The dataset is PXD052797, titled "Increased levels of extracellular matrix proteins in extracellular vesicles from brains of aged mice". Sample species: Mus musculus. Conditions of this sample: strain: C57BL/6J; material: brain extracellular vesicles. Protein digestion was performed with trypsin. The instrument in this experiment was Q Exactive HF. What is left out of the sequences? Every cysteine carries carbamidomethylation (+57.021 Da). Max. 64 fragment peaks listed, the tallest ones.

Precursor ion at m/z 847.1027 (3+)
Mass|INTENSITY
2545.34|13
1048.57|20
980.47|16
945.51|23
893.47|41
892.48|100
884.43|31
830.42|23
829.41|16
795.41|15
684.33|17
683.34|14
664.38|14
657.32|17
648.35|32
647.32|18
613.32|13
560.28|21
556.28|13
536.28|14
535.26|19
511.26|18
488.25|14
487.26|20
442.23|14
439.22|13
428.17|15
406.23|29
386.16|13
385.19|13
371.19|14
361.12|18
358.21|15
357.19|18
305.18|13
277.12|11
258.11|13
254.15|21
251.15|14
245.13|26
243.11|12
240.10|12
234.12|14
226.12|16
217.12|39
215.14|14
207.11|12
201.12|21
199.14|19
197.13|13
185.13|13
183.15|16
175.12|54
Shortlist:
- VVDNTTAKEFADSLGVPFLETSAK - 90%
Modifications: none
Chemical formula: C113H179N27O39
Explained intensity: 31%
Cleavages seen: 7 of 23
Protein: Ras-related protein Rab-1B (Rab1b, Q9D1G1)
Residues: 130-153
Organism: Mus musculus
Residues whose order the peaks leave open: D3-L14, G15-V16, L19-E20, S22-K24
Assigned peaks:
199.14 b2
201.12 y2-NH3
305.18 y3
358.21 int(PFL)
406.23 y4
487.26 y9-H2O++
511.26 b5-H2O
648.35 y6
683.34 b7-H2O
684.33 b7-NH3
795.41 y7
892.48 y8
1048.57 y10